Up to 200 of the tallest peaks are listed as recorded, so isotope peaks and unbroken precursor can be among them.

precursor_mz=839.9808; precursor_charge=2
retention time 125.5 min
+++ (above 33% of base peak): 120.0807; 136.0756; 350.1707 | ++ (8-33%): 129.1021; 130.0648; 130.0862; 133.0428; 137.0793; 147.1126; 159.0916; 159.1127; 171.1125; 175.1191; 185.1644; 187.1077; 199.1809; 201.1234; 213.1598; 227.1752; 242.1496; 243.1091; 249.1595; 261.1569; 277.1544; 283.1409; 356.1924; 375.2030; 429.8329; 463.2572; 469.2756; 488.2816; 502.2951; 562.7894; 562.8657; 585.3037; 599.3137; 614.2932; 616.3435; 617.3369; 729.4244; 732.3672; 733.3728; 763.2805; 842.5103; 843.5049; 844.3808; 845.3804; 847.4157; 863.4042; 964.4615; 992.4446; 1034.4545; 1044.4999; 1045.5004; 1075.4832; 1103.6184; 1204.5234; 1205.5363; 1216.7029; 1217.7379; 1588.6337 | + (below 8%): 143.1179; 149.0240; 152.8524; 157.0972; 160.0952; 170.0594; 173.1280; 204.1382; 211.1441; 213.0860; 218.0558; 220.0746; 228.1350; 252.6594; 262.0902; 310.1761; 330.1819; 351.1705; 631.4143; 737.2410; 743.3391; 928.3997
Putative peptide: SVYIINFLLNQLNK (99%)
Modifications: none; Matched intensity: 42%; Bond coverage: 10 of 13
Annotated peaks: 120.0807 -> imm F, 129.1021 -> y1-18, 130.0862 -> y1-17, 136.0756 -> imm Y, 137.0793 -> imm Y iso1, 147.1126 -> y1, 159.1127 -> a2, 187.1077 -> b2, 261.1569 -> y2, 350.1707 -> b3, 351.1705 -> b3 iso1, 356.1924 -> int LNQ, 375.2030 -> int INF, 463.2572 -> b4, 469.2756 -> int LLNQ, 502.2951 -> y4, 599.3137 -> y5-17, 616.3435 -> y5, 729.4244 -> y6, 842.5103 -> y7, 1103.6184 -> y9, 1216.7029 -> y10

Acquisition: Origin (species): Ovis aries. Label-free shotgun proteomics of sperm from tropically adapted hair rams classified as high or low semen freezability based on the loss of post-thaw motility. Each ram contributed two pooled sperm samples, from odd- and even-numbered collection days, each run in technical duplicate. The aim was to find proteins linked to sperm cryotolerance. Peptides were generated by digestion with trypsin. Acquired on Q Exactive Plus.